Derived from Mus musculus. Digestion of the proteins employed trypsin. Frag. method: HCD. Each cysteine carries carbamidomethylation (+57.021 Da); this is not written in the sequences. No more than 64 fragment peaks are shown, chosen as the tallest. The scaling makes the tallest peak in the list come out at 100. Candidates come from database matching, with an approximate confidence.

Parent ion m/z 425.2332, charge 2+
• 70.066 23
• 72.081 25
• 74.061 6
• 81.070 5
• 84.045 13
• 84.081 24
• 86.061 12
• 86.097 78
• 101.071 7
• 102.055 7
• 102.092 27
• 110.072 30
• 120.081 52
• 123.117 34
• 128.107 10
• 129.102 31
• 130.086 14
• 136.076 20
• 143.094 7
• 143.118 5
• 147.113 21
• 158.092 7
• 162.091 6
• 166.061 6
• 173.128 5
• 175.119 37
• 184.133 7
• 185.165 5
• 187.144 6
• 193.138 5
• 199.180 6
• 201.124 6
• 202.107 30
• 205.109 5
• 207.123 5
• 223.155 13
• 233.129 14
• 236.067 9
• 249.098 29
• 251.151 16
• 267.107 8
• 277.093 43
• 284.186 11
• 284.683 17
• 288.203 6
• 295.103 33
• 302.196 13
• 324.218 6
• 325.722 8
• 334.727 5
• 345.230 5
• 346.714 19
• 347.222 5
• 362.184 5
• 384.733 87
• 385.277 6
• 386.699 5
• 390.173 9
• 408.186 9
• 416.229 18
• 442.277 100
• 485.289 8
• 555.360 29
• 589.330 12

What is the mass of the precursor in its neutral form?
848.452 Da, which is the difference m/z − 1.00728 multiplied by 2.

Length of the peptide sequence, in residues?
Its length is 7 residues.

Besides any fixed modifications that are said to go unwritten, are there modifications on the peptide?
Yep: acetylation on the N-terminus.

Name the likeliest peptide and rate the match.
[Acetyl]-DHLPGLR
Match confidence: very likely

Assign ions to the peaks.
70.066 Imm-P
86.097 Imm-L/I
110.072 Imm-H
158.092 y1-NH3
175.119 y1
267.107 a2
277.093 b2-H2O
288.203 y2
295.103 b2
346.714 y6++
390.173 b3-H2O
408.186 b3
416.229 p-H2O++
442.277 y4
555.360 y5